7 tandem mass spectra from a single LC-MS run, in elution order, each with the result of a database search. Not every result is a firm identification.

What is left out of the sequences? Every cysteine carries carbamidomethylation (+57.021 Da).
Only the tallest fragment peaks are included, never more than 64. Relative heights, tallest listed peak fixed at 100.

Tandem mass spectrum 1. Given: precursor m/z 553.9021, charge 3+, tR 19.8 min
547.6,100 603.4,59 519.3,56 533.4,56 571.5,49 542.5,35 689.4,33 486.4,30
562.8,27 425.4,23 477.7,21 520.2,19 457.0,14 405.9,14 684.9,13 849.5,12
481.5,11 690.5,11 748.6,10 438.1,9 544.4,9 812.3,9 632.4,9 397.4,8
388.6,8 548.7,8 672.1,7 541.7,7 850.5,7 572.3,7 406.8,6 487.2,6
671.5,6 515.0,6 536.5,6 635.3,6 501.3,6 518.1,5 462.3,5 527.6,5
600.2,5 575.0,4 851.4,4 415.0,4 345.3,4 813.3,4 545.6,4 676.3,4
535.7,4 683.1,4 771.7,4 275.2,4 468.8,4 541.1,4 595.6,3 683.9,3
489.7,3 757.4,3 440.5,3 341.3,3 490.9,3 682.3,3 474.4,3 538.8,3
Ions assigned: -
Ranking: none found

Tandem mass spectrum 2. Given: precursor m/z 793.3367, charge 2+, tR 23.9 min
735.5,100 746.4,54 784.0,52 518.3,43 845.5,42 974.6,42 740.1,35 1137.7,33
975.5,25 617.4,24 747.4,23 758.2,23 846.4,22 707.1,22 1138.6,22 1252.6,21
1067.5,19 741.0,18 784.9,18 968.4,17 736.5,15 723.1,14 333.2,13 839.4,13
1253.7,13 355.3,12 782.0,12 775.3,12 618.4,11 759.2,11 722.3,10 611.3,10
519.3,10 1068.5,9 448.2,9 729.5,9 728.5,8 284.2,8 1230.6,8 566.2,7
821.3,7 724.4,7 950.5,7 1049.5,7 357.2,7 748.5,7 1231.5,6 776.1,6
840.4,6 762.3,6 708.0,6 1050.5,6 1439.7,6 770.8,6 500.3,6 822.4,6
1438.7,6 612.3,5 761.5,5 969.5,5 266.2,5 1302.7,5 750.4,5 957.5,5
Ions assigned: -
Ranking: unknown

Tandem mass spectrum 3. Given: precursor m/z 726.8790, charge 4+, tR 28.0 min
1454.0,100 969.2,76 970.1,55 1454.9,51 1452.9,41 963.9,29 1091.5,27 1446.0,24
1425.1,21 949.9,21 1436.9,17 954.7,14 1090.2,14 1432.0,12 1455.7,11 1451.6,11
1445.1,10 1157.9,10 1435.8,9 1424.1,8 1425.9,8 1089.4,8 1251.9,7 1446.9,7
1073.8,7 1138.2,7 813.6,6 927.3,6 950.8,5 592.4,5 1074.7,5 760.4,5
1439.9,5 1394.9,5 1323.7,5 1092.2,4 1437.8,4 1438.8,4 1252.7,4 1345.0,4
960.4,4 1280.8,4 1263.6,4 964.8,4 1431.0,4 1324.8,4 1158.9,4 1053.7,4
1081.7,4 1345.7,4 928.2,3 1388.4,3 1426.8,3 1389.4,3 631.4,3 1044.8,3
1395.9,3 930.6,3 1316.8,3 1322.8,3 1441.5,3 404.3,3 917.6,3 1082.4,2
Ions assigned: -
Ranking: not identified

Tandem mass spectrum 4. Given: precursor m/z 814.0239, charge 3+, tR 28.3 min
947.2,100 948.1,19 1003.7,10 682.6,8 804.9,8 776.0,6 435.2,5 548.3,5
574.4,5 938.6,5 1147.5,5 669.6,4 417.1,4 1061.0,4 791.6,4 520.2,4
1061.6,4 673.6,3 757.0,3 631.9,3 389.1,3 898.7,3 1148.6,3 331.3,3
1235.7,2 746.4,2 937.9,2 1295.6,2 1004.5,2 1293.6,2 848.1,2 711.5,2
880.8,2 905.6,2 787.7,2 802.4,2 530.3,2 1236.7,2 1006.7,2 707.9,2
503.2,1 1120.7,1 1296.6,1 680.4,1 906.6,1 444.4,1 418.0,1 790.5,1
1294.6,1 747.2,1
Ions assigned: -
Ranking: unknown

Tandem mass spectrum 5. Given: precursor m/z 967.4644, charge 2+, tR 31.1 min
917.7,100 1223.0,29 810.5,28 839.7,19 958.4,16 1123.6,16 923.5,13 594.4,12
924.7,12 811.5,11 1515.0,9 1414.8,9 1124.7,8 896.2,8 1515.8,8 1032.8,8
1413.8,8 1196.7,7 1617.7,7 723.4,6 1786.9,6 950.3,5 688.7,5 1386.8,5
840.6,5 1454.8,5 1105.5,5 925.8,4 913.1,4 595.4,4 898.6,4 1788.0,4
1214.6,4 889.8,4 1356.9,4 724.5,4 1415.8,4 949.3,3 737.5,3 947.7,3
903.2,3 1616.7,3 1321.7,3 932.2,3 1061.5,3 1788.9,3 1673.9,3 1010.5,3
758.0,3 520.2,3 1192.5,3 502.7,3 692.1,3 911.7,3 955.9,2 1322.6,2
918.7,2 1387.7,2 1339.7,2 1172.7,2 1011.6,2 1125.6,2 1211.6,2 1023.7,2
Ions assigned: -
Ranking: unknown

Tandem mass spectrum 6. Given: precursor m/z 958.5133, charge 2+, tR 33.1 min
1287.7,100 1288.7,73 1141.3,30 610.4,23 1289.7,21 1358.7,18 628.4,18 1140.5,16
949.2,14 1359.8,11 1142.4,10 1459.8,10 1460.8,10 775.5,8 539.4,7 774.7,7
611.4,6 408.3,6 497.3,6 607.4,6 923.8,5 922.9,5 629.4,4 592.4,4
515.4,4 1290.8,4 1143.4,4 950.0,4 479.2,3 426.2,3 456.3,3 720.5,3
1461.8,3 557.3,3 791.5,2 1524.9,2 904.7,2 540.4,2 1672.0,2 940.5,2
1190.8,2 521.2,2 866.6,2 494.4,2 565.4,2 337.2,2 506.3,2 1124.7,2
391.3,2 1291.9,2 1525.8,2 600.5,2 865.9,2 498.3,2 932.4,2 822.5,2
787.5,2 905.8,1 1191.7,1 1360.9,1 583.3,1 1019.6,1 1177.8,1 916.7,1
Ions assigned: -
Ranking: none found

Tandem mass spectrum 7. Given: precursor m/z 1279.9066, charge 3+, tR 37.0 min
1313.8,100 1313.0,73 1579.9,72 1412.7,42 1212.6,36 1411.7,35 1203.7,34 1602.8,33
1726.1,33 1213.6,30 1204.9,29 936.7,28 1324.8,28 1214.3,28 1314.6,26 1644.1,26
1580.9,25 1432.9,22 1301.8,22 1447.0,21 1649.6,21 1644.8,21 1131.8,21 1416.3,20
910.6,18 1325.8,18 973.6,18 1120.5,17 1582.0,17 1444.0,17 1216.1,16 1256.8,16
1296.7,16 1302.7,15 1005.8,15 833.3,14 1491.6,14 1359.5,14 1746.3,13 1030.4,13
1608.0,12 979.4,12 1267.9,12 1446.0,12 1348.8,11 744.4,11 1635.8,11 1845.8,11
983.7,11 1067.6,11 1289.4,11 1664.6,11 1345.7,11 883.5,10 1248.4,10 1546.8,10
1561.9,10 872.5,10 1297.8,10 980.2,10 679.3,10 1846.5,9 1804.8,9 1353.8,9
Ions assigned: -
Ranking: unassigned

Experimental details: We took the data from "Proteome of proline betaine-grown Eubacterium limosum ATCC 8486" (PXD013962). Sample origin: Eubacterium limosum. The protease used was trypsin. The peptides were measured on Orbitrap Fusion. Expect fragment mass errors of up to 0.5 m/z.